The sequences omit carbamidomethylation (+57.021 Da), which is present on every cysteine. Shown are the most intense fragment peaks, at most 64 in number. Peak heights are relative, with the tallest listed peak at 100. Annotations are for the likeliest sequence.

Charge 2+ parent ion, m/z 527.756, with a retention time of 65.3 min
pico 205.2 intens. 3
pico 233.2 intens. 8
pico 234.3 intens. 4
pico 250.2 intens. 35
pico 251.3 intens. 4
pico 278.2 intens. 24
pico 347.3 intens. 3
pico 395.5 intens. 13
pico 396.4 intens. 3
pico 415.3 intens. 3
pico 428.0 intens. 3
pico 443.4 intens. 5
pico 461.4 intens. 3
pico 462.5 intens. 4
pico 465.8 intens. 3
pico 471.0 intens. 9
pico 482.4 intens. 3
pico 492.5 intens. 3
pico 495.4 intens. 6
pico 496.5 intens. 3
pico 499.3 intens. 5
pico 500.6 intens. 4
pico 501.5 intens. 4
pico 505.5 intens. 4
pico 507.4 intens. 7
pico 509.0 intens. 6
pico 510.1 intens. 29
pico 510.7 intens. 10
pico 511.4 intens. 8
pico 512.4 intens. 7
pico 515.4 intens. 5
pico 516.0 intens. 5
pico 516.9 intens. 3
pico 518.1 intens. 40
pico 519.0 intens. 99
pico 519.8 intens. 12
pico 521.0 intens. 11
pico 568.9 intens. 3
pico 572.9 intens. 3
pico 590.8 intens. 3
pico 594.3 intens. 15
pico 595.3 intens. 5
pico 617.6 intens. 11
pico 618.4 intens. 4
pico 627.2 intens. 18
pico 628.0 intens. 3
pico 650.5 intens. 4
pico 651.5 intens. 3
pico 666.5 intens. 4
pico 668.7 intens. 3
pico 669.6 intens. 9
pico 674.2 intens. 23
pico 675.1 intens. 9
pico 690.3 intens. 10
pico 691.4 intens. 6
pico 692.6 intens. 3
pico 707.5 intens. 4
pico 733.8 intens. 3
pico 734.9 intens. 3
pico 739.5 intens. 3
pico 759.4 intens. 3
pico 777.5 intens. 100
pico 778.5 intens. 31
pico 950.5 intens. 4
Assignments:
- y(7)+, 777.5
- y(8)++, 471.0
- b(2)+, 278.2
- y(4)-NH3+, 443.4
- y(7)-H2O+, 759.4
- a(2)+, 250.2
- y(6)+ or b(6)-H2O+, 690.3
- p-H2O++, 519.0
- y(7)+ isotope, 778.5
Top candidate: NYSDDLLSK (confidence 0.95)
Modifications: none; Formula: C45H71N11O18; Explained intensity: 46%; Bonds covered: 2 of 8; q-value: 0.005; From protein: Uncharacterized protein (A0A8W8KRH6); Protein positions: 154-162; Measured neutral mass: 1053.497 Da

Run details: Source species: Magallana gigas. Recorded for this sample: material: gill mitochondria; extract: phosphoprotein-enriched mitochondrial proteins. Peptides were generated by digestion with trypsin. Precursor fragmentation: CID. Expect fragment mass errors of up to 0.5 m/z.